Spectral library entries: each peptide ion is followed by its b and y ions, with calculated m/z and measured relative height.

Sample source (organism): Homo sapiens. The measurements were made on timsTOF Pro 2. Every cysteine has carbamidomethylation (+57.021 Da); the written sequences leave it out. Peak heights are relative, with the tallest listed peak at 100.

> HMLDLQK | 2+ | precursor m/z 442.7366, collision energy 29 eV
- 269.107 | 20 = b2
- 382.191 | 4 = b3
- 388.255 | 39 = y3
- 497.218 | 100 = b4
- 503.282 | 48 = y4
- 610.302 | 63 = b5
- 616.366 | 25 = y5
- 738.360 | 22 = b6
- 747.407 | 45 = y6

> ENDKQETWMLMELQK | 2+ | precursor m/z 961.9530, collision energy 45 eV
- 359.120 | 68 = b3
- 487.215 | 48 = b4
- 517.298 | 48 = y4
- 615.273 | 62 = b5
- 648.339 | 54 = y5
- 744.316 | 76 = b6
- 845.364 | 38 = b7
- 892.463 | 36 = y7
- 1031.443 | 35 = b8
- 1078.542 | 100 = y8
- 1179.590 | 54 = y9
- 1275.567 | 85 = b10
- 1535.651 | 8 = b12

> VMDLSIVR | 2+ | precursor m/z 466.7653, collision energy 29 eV
- 274.187 | 82 = y2
- 346.143 | 53 = b3
- 387.271 | 37 = y3
- 474.303 | 100 = y4
- 587.388 | 98 = y5
- 659.343 | 28 = b6
- 702.414 | 78 = y6
- 833.455 | 52 = y7

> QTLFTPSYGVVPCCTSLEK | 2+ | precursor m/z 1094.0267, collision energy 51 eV
- 230.114 | 100 = b2
- 476.271 | 43 = y4
- 490.266 | 38 = b4
- 577.319 | 99 = y5
- 591.314 | 72 = b5
- 737.350 | 53 = y6
- 775.398 | 55 = b7
- 994.433 | 63 = y8
- 995.483 | 47 = b9
- 1093.502 | 25 = y9
- 1094.552 | 69 = b10
- 1193.620 | 70 = b11
- 1596.740 | 59 = y14
- 1610.734 | 6 = b14

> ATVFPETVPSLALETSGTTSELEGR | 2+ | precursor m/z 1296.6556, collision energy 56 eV
- 419.229 | 45 = b4
- 645.324 | 49 = b6
- 690.342 | 46 = y6
- 746.372 | 100 = b7
- 791.389 | 48 = y7
- 845.440 | 38 = b8
- 892.437 | 31 = y8
- 942.493 | 26 = b9
- 1029.525 | 32 = b10
- 1142.609 | 29 = b11
- 1266.581 | 39 = y12
- 1450.702 | 85 = y14
- 1455.773 | 14 = b14

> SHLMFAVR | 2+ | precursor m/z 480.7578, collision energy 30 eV
- 338.182 | 73 = b3
- 345.224 | 64 = y3
- 492.293 | 33 = y4
- 623.333 | 100 = y5
- 736.417 | 56 = y6
- 873.476 | 51 = y7

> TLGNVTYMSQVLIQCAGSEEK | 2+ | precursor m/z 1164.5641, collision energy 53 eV
- 485.272 | 59 = b5
- 549.251 | 51 = y5
- 586.320 | 55 = b6
- 620.289 | 88 = y6
- 780.319 | 71 = y7
- 880.423 | 100 = b8
- 908.378 | 34 = y8
- 1021.462 | 40 = y9
- 1134.546 | 73 = y10
- 1194.582 | 32 = b11
- 1233.614 | 34 = y11
- 1579.745 | 36 = y14

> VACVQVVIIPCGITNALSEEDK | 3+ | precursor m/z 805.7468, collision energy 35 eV
- 391.182 | 18 = y3
- 558.270 | 9 = b5
- 560.280 | 12 = y10^2+
- 657.339 | 38 = b6
- 717.332 | 100 = y13^2+
- 720.341 | 24 = y6
- 756.407 | 32 = b7
- 773.875 | 33 = y14^2+
- 791.378 | 15 = y7
- 869.491 | 50 = b8
- 905.421 | 21 = y8
- 929.485 | 25 = y17^2+
- 982.575 | 16 = b9
- 1006.469 | 12 = y9
- 1119.553 | 24 = y10
- 1176.574 | 36 = y11
- 1336.605 | 12 = y12
- 1433.658 | 14 = y13
- 1546.742 | 21 = y14

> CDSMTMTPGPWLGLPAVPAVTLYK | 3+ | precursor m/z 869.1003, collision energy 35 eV
- 529.816 | 86 = y10^2+
- 623.376 | 70 = y5
- 726.226 | 51 = b6
- 791.466 | 38 = y7
- 890.014 | 97 = y17^2+
- 890.535 | 47 = y8
- 1058.625 | 100 = y10
- 1228.730 | 58 = y12
- 1377.564 | 45 = b12

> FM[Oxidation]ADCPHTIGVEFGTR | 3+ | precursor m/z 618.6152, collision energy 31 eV
- 438.162 | 77 = b7^2+
- 480.257 | 12 = y4
- 481.175 | 28 = b4
- 558.793 | 94 = y10^2+
- 573.739 | 66 = b10^2+
- 607.320 | 82 = y11^2+
- 609.299 | 37 = y5
- 641.206 | 44 = b5
- 708.367 | 71 = y6
- 744.849 | 55 = y13^2+
- 765.389 | 65 = y7
- 780.367 | 100 = y14^2+
- 853.885 | 72 = y15^2+
- 878.473 | 76 = y8
- 979.521 | 47 = y9
- 1116.580 | 26 = y10
- 1146.471 | 26 = b10
- 1213.632 | 13 = y11
- 1374.582 | 32 = b12